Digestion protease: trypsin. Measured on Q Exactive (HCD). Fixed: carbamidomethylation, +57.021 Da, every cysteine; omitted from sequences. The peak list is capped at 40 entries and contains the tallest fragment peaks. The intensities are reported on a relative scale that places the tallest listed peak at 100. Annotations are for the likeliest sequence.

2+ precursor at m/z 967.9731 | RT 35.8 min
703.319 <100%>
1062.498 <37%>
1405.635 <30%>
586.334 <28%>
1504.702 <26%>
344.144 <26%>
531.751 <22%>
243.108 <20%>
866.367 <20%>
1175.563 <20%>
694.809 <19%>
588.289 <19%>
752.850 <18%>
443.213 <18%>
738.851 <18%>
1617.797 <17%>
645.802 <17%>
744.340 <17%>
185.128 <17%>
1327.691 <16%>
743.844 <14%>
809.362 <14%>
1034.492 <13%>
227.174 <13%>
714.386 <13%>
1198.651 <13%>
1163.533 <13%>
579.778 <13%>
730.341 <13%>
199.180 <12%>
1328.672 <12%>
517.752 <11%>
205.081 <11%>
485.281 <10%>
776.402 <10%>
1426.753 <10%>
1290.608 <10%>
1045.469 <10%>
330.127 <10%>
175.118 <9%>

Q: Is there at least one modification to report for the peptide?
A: Nope.

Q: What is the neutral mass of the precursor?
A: Take the m/z, subtract 1.00728, multiply what remains by 2, and you get 1933.932 Da.

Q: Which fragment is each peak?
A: 205.081 y2, 1327.691 y13, 243.108 b2, 809.362 b7, 866.367 b8, 1062.498 b10, 531.751 b10(2+), 1175.563 b11, 588.289 b11(2+), 1290.608 b12, 645.802 b12(2+), 1405.635 b13, 703.319 b13(2+), 1504.702 b14, 752.850 b14(2+), 1617.797 b15, 1045.469 b10-NH3, 579.778 b11-NH3(2+), 694.809 b13-NH3(2+), 743.844 b14-H2O(2+), 744.340 b14-NH3(2+), 1034.492 a10, 185.128 LA internal, 199.180 LL-CO internal, 227.174 LL internal, 330.127 DDV internal, 344.144 LDD internal, 443.213 VLDD internal

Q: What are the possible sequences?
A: NQEVHSNGPVLDDVLLAD
Confidence: 99%
Not ruled out: -

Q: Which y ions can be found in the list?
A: y2 and y13.